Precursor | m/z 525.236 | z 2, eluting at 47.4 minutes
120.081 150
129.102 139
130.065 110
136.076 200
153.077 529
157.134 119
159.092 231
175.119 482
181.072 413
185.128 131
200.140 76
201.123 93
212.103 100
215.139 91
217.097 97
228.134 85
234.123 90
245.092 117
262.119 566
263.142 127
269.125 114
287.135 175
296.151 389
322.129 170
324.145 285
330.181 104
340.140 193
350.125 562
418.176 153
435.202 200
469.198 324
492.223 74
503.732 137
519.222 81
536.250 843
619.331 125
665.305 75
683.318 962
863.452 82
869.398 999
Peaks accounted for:
175.119 y1 +R
435.202 y3 +ME
536.250 y4 +T
683.318 y5 +F
869.398 y6 +W
181.072 b1 +[Carbamyl]-H
287.135 y2-NH3
418.176 y3-NH3
519.222 y4-NH3
665.305 y5-H2O
153.077 a1
120.081 immonium F
159.092 immonium W
Ranking:
- [Carbamyl]-HWFTMER (confident, 99%)
Modified residues: carbamylation on the N-terminus | Share of listed intensity explained: 53% | From protein: V-type proton ATPase subunit S1 (ATP6AP1, Q15904) | Position in protein: 338-344 | Neutral mass: 1048.457 Da

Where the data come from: The sample analysed here came from Homo sapiens. Sample conditions: clinical group: histologically normal; time: adult; material: monocytes; extract: basic reversed-phase peptide fractionation; method: basic reversed-phase fractionation, LTQ Orbitrap Elite; fraction: 26. enzyme=trypsin. The method of fragmentation was HCD.